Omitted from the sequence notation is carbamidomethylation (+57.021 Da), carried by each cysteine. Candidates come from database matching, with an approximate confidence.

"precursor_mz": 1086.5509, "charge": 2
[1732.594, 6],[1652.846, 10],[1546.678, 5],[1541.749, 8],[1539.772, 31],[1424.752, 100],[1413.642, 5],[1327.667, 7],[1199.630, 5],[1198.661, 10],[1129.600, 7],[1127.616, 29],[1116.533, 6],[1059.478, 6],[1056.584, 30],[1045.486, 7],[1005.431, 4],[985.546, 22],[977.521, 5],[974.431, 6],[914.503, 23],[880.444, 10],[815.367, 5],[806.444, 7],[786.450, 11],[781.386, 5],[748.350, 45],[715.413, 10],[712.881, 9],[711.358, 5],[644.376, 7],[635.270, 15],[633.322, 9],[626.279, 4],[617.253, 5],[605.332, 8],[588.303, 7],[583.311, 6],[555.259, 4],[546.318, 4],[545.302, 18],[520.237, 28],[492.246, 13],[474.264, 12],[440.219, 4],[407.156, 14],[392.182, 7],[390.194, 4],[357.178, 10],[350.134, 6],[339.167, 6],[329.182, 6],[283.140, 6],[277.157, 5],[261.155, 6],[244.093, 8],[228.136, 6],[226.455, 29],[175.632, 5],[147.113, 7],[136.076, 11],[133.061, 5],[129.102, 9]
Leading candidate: IGGEYLDPEAAAAGAAAVAAQGAK
Estimated confidence: high, 99%
Modified residues: none
Precursor error: +0.6 ppm
Bonds covered: 16 of 23
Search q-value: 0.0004
Residues whose order the peaks leave open: I1-G3, P8-E9, G14-A15, A20-A23
Annotated peaks:
m/z 1424.752: y17
m/z 748.350: b7
m/z 1539.772: y18
m/z 1056.584: y13
m/z 1127.616: y14
m/z 520.237: b5
m/z 914.503: y11
m/z 985.546: y12
m/z 545.302: y6
m/z 407.156: internal-GGEY
m/z 492.246: a5
m/z 474.264: y5
m/z 136.076: imm. Y
m/z 786.450: y9
m/z 1198.661: y15
m/z 357.178: b4
m/z 715.413: y8
m/z 1652.846: y19
m/z 129.102: y1-18
m/z 712.881: y17^2+
m/z 633.322: b6
m/z 244.093: internal-GGE
m/z 605.332: a6
m/z 1045.486: b10
m/z 147.113: y1
m/z 392.182: internal-YLD
m/z 644.376: y7
m/z 1116.533: b11
m/z 974.431: b9
m/z 329.182: a4
m/z 339.167: b4-18
m/z 228.136: b3
m/z 350.134: internal-GEY
m/z 277.157: internal-YL

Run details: FLAG immunoprecipitation from cell lysates; reduction with TCEP, alkylation with iodoacetamide, trypsin digestion 16 h at 37 °C, C18 cleanup; LC-MS/MS on Orbitrap, Proteome Discoverer results. Recorded for this sample: organism: Mycobacterium smegmatis; material: cell lysate immunoprecipitate; treatment: anti-FLAG pull-down; time: 12 h growth. The digestion used trypsin. MS/MS on orbitrap, fragmentation by HCD.